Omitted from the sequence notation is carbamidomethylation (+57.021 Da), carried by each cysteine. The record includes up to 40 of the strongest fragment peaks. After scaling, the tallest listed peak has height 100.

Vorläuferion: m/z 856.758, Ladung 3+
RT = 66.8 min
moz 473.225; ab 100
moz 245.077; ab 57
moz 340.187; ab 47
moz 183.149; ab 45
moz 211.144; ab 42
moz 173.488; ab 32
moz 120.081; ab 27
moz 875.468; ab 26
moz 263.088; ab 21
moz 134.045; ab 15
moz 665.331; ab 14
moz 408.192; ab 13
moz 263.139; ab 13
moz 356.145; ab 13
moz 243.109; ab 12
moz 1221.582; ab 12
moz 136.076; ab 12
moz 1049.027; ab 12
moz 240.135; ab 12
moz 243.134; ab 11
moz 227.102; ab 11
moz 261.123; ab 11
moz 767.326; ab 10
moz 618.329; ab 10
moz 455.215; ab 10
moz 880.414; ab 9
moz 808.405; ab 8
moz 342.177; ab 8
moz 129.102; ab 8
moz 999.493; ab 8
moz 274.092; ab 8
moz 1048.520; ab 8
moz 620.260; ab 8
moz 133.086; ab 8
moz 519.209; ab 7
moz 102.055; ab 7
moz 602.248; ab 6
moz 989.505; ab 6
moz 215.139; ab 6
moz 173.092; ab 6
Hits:
- EKPYFPIPEEYTFIQNVPLED (90%)
PTMs: none; Elemental formula: C122H174N24O37; Calculated monoisotopic mass: 2567.2472 Da; Matched intensity: 82%; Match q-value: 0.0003; From protein: Heterogeneous nuclear ribonucleoprotein U (HNRNPU, Q00839); Position in protein: 463-483; Specificity: one end was not made by the enzyme; Residues whose order the peaks leave open: E1-F5, P6-I7, P8-V17, P18-L19
Fragment matches: 102.055 a1 | 120.081 imm(F) | 134.045 y1 | 136.076 imm(Y) | 183.149 internal PI-CO | 211.144 internal PI | 215.139 internal LE-CO | 227.102 internal PE | 240.135 b2-H2O | 243.109 internal QN | 243.134 internal LE | 245.077 y2-H2O | 261.123 internal PY | 263.088 y2 | 340.187 internal IPE | 342.177 internal QNV | 356.145 internal PEE | 408.192 internal PYF | 455.215 y4-H2O | 473.225 y4 | 519.209 internal PEEY | 618.329 internal PYFPI | 620.260 internal PEEYT | 665.331 b5 | 767.326 internal PEEYTF | 875.468 b7 | 1048.520 b17++ | 1049.027 b17++ M+1

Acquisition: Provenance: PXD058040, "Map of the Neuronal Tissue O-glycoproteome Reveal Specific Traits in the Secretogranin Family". Biological source: Homo sapiens. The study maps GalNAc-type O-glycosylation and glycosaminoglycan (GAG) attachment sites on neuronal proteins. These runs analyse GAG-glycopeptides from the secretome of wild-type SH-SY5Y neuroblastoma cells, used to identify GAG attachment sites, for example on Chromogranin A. Recorded for this sample: strain: SH-SY5Y; material: conditioned culture medium (secretome); genotype: wild type; medium: serum-free RPMI. Enzymatic digestion was performed using trypsin. These are HCD spectra acquired on Orbitrap Fusion.